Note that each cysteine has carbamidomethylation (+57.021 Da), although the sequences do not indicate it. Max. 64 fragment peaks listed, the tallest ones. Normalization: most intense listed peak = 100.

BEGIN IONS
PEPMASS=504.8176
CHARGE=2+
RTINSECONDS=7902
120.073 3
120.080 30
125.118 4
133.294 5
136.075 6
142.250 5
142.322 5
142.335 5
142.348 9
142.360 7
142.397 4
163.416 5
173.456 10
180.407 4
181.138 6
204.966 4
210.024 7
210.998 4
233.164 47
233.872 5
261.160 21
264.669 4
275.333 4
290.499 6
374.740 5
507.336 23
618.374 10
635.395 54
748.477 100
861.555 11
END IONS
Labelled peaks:
mz,ion
181.138,y1
507.336,y4
635.395,y5
748.477,y6
374.740,y6^2
861.555,y7
261.160,b2
618.374,y5-NH3
233.164,a2
120.080,immonium F
Top candidate: FLIQNVLR(+6)
Confidence in the match: 99%
Other candidates: nothing close
Elemental formula: C41[13C]6H79N13O11; Calculated monoisotopic mass: 1007.6223 Da; Intensity explained: 74%; From protein: Isoleucine--tRNA ligase, cytoplasmic (IARS1, P41252); Protein positions: 662-669; Measured neutral mass: 1007.621 Da; Stretches of unproven order: N5-L7

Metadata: Biological source: Homo sapiens. Experimental condition: strain: HEK293T; material: cells; extract: FLAG pull-down of PP7-tagged RNA. The digestion used trypsin. Mass spectrometer: Orbitrap Fusion. Fragmentation method: HCD.